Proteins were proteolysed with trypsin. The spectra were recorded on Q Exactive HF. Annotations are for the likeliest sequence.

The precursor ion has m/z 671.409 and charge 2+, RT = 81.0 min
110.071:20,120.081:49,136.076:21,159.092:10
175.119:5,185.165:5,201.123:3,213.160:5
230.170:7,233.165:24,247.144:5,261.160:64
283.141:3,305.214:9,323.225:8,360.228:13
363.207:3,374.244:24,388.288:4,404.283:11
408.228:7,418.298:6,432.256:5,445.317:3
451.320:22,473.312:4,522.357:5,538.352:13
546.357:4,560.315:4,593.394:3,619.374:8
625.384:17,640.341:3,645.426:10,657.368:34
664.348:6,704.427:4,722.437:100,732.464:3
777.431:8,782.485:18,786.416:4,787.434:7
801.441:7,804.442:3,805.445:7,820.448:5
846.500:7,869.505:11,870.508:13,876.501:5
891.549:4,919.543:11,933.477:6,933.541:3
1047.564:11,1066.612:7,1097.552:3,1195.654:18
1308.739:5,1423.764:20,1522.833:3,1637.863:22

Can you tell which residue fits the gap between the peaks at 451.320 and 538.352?
The distance between the peaks is 87.032, which fits the residue mass of serine (S), 87.032.

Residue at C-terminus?
K, lysine.

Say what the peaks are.
451.32 [y1], 538.35 [y2], 625.38 [y3], 722.44 [y4], 869.51 [y5], 261.16 [b2], 374.24 [b3], 473.31 [b4], 704.43 [y4-H2O], 233.17 [a2], 445.32 [a4], 185.17 [int IV-CO], 213.16 [int IV], 247.14 [int VF], 360.23 [int FIV], 120.08 [imm F], 305.21 [cleaved tag]

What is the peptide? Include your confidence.
1) LFIVFPSSK[+304.2071] [near certain, 99%]

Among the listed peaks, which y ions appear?
y1, y2, y3, y4 and y5.

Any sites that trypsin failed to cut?
None were missed.